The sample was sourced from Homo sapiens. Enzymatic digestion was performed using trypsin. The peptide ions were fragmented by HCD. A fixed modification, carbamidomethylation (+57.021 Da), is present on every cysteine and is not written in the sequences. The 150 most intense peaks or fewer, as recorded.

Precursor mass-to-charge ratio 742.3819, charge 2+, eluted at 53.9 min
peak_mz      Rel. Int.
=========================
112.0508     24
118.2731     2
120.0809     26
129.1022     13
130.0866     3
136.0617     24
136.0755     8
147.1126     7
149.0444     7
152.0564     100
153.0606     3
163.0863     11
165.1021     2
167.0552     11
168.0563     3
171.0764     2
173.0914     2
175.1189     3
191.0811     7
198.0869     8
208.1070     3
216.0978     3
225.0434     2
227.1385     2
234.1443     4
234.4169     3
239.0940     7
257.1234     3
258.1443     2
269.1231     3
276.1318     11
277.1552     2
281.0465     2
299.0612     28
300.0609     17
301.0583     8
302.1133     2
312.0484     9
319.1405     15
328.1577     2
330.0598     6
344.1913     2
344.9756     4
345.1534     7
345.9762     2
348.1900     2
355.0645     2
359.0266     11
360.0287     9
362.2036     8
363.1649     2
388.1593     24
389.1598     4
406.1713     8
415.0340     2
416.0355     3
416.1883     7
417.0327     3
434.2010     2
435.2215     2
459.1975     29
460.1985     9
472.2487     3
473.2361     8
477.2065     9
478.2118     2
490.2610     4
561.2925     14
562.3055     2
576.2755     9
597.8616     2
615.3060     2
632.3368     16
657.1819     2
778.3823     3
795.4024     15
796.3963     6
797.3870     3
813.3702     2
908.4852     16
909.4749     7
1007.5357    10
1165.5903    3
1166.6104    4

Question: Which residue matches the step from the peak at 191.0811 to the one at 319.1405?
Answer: The spacing comes out at 128.0594. That corresponds to glutamine (Q), residue mass 128.0586.

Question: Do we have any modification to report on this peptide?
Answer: Modified: yes (carbamylation on the N-terminus).

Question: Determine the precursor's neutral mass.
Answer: 1482.749 Da, calculated as (m/z − 1.00728) × 2.

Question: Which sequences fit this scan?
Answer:
  [+43.0058]-FQSAVLYAAQQSK (confidence 99%)

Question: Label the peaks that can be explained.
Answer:
| m/z | ion |
|---|---|
| 147.1126 | y1 |
| 234.1443 | y2 |
| 362.2036 | y3 |
| 490.2610 | y4 |
| 561.2925 | y5 |
| 632.3368 | y6 |
| 795.4024 | y7 |
| 908.4852 | y8 |
| 1007.5357 | y9 |
| 191.0811 | b1 |
| 319.1405 | b2 |
| 406.1713 | b3 |
| 477.2065 | b4 |
| 576.2755 | b5 |
| 129.1022 | y1-H2O |
| 130.0866 | y1-NH3 |
| 344.1913 | y3-H2O |
| 472.2487 | y4-H2O |
| 473.2361 | y4-NH3 |
| 615.3060 | y6-NH3 |
| 778.3823 | y7-NH3 |
| 302.1133 | b2-NH3 |
| 388.1593 | b3-H2O |
| 459.1975 | b4-H2O |
| 163.0863 | a1 |
| 198.0869 | int(QS-H2O) |
| 216.0978 | int(QS) |
| 257.1234 | int(QQ) |
| 258.1443 | int(SAV) |
| 277.1552 | int(LY) |
| 348.1900 | int(LYA) |
| 434.2010 | int(YAAQ) |
| 120.0809 | imm. F |
| 136.0755 | imm. Y |
| 389.1598 | b3-H2O+i |
| 460.1985 | b4-H2O+i |
| 478.2118 | b4+i |

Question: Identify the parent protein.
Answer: Beta-mannosidase (MANBA, O00462), residues 144 to 156.